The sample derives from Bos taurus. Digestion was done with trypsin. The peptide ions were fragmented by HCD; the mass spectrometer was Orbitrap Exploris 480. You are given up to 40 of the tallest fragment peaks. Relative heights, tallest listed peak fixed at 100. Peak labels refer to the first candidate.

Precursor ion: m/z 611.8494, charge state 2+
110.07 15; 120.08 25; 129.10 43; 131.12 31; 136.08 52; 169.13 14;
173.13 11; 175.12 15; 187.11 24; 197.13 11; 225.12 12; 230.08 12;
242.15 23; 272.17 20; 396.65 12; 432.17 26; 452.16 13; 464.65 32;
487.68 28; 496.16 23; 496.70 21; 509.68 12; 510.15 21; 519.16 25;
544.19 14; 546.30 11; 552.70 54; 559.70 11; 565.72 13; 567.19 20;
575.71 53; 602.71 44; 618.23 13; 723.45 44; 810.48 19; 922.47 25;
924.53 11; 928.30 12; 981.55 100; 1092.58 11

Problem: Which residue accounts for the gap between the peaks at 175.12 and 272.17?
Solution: The observed gap, 97.05, agrees with the residue mass of proline (P), 97.05.

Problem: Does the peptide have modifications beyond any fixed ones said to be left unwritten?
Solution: No reportable modification.

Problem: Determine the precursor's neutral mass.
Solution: Multiplying (m/z − 1.00728) by 2 gives a neutral mass of 1221.684 Da.

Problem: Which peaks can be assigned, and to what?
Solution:
175.12: y1 +R
272.17: y2 +P
723.45: y6
810.48: y7 +S
924.53: y8 +N
981.55: y9 +G
242.15: b2 +LQ
1092.58: y10-NH3
546.30: y10-H2O^2
225.12: b2-NH3

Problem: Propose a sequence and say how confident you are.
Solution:
- LQGNSPLQLPR - almost certain

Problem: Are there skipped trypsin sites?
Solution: None present.

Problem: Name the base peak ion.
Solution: The ion at m/z 981.55 is y9, corresponding to the last 9 residues (GNSPLQLPR), charge 1+.

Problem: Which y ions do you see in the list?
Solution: y1, y2, y6, y7, y8 and y9.